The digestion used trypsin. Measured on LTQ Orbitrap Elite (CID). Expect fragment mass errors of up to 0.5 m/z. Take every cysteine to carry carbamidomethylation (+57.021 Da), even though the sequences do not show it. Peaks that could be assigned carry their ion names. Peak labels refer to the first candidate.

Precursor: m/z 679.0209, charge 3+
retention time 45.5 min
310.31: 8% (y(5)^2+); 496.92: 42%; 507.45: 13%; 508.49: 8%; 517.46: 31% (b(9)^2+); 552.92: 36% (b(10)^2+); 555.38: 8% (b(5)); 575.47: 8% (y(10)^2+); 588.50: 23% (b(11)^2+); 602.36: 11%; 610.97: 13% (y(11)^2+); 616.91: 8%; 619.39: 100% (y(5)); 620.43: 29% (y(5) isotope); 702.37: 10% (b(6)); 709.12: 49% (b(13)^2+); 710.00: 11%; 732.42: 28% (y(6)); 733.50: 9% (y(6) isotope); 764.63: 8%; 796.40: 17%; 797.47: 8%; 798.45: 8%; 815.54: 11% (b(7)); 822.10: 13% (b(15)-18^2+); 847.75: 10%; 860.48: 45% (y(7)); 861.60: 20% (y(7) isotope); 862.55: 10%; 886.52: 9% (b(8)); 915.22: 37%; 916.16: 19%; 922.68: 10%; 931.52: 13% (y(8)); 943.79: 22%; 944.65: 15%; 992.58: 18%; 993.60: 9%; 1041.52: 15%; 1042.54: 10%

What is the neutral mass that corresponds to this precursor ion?
Mass (neutral) 2034.041 Da, computed as (m/z − 1.00728) × 3.

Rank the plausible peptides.
ALQQNFLAM(ox)AAQLPM(ox)SIR
ID confidence: almost certain
Other contenders: none close

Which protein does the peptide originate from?
AT-rich interactive domain-containing protein 3A (ARID3A, Q99856), residues 477 to 494.

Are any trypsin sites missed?
None.